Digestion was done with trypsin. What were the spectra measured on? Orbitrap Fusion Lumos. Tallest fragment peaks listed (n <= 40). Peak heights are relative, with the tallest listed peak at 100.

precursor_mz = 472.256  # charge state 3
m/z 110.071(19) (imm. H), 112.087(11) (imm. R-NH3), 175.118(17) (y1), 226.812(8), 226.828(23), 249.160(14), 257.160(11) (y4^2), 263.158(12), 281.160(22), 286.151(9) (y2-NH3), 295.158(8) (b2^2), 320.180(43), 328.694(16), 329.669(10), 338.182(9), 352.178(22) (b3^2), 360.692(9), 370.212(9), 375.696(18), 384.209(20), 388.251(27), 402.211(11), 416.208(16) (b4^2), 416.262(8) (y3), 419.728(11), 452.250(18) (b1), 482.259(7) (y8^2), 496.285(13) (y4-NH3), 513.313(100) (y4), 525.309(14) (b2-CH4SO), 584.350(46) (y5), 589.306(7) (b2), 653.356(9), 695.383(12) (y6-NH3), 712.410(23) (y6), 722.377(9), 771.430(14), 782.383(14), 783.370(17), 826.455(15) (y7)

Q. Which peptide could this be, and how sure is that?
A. [+304.2071]-M[+15.9949]HNQAPIQR
Certainty: 0.99

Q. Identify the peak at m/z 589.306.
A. m/z 589.306, ion b2, the first 2 residues (MH), charge 1+.